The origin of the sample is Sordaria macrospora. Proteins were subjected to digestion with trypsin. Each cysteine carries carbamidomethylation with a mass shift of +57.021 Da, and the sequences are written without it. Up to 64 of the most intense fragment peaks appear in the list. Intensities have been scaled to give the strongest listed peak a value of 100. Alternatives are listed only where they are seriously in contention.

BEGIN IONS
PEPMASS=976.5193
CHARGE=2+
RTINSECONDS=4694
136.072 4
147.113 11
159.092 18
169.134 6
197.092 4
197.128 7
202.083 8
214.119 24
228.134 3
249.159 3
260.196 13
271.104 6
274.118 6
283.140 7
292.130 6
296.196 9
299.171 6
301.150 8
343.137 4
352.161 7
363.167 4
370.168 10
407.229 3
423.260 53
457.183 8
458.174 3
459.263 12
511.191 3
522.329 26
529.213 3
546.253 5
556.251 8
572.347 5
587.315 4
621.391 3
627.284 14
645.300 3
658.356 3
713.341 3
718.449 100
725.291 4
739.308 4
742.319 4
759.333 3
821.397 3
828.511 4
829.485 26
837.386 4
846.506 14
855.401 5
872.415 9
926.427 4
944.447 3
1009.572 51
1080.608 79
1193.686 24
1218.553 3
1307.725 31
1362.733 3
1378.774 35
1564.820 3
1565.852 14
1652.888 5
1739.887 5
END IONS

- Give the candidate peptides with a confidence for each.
    VNSSWANLAYQPVVYLK | firm

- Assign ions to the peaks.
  {"147.11": "y1", "159.09": "immonium W", "169.13": "internal-PV-CO", "197.09": "b2-NH3", "197.13": "internal-PV", "202.08": "internal-NS", "214.12": "b2", "228.13": "internal-NL", "260.20": "y2", "274.12": "internal-SW", "283.14": "b3-H2O", "292.13": "internal-YQ", "296.20": "internal-PVV", "299.17": "internal-ANL", "301.15": "b3", "363.17": "internal-AYQ", "370.17": "b4-H2O", "423.26": "y3", "459.26": "internal-PVVY", "522.33": "y4", "556.25": "b5-H2O", "572.35": "internal-PVVYL", "621.39": "y5", "627.28": "b6-H2O", "645.30": "b6", "718.45": "y6", "742.32": "b7-NH3", "759.33": "b7", "829.49": "y7-NH3", "846.51": "y7", "855.40": "b8-NH3", "872.42": "b8", "926.43": "b9-NH3", "1009.57": "y8", "1080.61": "y9", "1193.69": "y10", "1307.73": "y11", "1378.77": "y12"}

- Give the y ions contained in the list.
  y1, y2, y3, y4, y5, y6, y7, y8, y9, y10, y11 and y12.

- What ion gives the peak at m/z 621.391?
  m/z 621.391 is due to y5, that is, the last 5 residues (VVYLK), charge 1+.

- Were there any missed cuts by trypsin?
  The peptide contains none.